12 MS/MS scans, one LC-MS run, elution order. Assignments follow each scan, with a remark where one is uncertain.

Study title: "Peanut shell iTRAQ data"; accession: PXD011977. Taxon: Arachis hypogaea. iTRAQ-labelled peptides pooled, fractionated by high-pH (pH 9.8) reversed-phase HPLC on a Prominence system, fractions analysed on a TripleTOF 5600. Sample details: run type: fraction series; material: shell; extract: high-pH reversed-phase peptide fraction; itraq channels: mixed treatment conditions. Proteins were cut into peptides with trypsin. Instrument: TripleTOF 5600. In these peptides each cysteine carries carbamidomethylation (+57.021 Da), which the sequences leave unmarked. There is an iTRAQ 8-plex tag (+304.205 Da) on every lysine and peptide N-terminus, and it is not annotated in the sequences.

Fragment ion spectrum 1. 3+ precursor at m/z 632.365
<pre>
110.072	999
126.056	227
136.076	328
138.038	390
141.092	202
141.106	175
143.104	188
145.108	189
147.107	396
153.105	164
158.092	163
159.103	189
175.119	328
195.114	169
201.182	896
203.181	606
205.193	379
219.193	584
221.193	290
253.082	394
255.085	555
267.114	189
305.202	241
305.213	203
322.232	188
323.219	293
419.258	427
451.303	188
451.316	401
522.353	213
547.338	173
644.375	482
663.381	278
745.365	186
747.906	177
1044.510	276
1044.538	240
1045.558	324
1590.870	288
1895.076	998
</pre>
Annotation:
1895.076	precursor
644.375	y5
419.258	b1
175.119	y1
1590.870	b9-NH3
1044.538	y9
305.213	whole tag
747.906	b8++
158.092	y1-NH3
Peptide candidates:
  NKPTSDENLLR	secure, 99%
Mods: only the fixed ones
Matched intensity: 24%
Bonds covered: 5 of 10
Observed mass: 1894.073 Da

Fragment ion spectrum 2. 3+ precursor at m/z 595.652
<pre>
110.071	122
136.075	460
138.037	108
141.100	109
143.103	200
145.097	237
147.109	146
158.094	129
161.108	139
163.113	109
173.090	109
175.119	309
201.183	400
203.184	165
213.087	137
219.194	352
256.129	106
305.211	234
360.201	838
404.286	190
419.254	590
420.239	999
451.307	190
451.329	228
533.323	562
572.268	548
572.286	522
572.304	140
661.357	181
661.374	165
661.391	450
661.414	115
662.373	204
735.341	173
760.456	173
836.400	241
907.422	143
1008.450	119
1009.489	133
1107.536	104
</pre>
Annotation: no ion series assigned
Peptide candidates: no peptide assigned
Observed mass: 1783.934 Da

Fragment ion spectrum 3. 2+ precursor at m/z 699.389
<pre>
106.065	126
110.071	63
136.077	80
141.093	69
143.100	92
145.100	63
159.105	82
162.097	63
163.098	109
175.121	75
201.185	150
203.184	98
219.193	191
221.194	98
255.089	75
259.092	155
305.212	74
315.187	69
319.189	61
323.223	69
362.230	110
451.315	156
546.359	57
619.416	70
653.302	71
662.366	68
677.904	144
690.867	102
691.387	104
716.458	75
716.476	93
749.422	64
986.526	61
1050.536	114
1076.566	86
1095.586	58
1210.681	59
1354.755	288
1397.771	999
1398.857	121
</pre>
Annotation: no ion series assigned
Peptide candidates: unknown
Observed mass: 1396.763 Da

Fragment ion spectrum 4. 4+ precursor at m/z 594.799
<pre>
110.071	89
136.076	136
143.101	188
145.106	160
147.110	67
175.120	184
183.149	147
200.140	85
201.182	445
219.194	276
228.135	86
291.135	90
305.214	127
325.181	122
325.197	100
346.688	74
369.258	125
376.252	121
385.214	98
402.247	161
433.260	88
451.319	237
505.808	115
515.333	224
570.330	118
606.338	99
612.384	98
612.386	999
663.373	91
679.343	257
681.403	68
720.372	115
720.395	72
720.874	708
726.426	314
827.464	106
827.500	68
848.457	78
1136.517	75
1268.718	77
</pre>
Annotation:
679.343	b4
451.319	y1
136.076	imm Y
305.214	whole tag
376.252	b1
110.071	imm H
Peptide candidates:
  AGMDVECGSYLTEHAK	uncertain, 60%
Observed mass: 2375.167 Da

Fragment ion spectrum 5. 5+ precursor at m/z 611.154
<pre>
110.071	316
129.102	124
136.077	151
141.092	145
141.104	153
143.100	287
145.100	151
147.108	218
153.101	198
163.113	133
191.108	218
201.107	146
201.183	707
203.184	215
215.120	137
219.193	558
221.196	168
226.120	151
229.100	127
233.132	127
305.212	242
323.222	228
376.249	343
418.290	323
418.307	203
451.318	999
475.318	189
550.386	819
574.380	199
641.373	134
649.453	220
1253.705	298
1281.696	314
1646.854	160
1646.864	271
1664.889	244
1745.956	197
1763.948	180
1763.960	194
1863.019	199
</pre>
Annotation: no ion series assigned
Peptide candidates: no peptide assigned
Observed mass: 3050.734 Da

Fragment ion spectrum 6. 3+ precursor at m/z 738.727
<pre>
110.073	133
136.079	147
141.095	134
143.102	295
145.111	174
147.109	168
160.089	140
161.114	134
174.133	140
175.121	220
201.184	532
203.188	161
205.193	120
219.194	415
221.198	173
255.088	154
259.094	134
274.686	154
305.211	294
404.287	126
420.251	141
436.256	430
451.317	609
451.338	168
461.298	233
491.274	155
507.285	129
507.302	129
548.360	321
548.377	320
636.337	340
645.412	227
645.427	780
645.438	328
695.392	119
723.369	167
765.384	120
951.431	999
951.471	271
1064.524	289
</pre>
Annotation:
951.431	b6
645.427	y3
451.317	y1
436.256	b1
636.337	b3
548.377	y2
305.211	whole tag
1064.524	b7
274.686	y2++
259.094	internal EE
507.285	b2
765.384	b4
Peptide candidates:
  MAEEADLFGDSVPPK	secure, 99%
Mods: only the fixed ones
Matched intensity: 45%
Bonds covered: 9 of 14
Observed mass: 2213.159 Da

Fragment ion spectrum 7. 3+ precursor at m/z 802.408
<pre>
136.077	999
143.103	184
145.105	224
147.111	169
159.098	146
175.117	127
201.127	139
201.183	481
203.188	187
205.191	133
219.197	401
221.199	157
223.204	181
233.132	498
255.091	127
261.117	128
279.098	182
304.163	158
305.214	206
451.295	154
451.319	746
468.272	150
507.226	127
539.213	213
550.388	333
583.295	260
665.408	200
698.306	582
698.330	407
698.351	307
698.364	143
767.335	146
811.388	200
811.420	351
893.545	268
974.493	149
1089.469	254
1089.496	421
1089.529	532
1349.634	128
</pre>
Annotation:
136.077	imm Y
451.319	y1
1089.496	b6
698.330	b3
811.420	b4
550.388	y2
583.295	b2
539.213	internal YDPY
305.214	whole tag
665.408	y3
468.272	b1
974.493	b5
1349.634	b8
Peptide candidates:
  YDDLYDPYYDLDVK	secure, 99%
Mods: only the fixed ones
Matched intensity: 42%
Bonds covered: 10 of 13
Observed mass: 2404.202 Da

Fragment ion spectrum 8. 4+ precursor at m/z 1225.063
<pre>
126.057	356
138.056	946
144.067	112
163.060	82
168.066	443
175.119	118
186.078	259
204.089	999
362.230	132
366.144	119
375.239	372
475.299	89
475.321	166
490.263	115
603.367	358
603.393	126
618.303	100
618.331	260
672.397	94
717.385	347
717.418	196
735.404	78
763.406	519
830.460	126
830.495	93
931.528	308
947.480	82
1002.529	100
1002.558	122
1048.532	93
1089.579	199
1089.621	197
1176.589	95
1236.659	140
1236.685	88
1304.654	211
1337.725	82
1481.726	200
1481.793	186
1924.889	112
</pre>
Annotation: no ion series assigned
Peptide candidates: no peptide assigned
Observed mass: 4896.223 Da

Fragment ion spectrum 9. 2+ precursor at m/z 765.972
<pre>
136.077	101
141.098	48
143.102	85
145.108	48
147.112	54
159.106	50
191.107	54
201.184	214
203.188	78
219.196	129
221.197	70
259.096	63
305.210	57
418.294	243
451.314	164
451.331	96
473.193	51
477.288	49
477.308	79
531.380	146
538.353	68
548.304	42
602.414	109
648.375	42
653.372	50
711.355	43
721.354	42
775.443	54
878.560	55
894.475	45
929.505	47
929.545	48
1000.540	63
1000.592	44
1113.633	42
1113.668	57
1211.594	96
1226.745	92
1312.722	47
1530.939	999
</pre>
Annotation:
418.294	b1
451.314	y1
531.380	b2
602.414	b3
136.077	imm Y
305.210	whole tag
878.560	b5
653.372	y3
1113.633	y7
Peptide candidates:
  LLAYISDK	favoured, 65%
Observed mass: 1529.929 Da

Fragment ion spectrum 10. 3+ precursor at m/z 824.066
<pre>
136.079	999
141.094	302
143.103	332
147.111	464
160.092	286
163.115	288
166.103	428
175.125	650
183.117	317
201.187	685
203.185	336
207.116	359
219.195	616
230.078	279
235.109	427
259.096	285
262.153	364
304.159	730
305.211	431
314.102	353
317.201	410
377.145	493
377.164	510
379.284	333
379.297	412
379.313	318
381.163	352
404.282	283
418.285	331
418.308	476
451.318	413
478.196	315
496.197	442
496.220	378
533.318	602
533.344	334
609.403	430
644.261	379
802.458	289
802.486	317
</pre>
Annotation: no ion series assigned
Peptide candidates: unknown
Observed mass: 2469.176 Da

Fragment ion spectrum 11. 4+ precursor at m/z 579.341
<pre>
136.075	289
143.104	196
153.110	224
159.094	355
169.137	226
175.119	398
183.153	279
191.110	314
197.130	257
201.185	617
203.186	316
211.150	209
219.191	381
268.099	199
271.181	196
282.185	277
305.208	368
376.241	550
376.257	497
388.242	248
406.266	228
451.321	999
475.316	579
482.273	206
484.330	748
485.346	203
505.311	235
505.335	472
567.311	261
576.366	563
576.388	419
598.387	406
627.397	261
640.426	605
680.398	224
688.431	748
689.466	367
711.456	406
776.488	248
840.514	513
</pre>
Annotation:
576.366	b5++
505.335	b2
175.119	y1
406.266	b1
Peptide candidates:
  TVDKVSGAM(ox)KGHR	outside chance, 30%
Observed mass: 2313.335 Da

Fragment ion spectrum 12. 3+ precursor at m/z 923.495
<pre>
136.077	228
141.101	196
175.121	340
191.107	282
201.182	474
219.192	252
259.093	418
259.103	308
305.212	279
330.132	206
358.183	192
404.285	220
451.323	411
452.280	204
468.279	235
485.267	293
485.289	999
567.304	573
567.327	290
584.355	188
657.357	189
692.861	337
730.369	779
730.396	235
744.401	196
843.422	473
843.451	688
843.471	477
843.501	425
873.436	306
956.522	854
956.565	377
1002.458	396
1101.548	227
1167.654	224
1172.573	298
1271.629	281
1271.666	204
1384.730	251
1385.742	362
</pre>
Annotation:
485.289	y4
956.522	b5
730.369	b3
843.451	b4
567.304	b2
259.093	internal EE
1002.458	y8
1385.742	b9 iso1
175.121	y1
692.861	y12++
873.436	y7
1172.573	y10
567.327	y5-NH3
1271.629	y11
305.212	whole tag
1384.730	b9
136.077	imm Y
1101.548	y9
1167.654	b7-H2O
452.280	b1
584.355	y5
Peptide candidates:
  FDYILTQQALVAVEECVPVNR	secure, 99%
Mods: only the fixed ones
Matched intensity: 60%
Bonds covered: 14 of 20
Observed mass: 2767.463 Da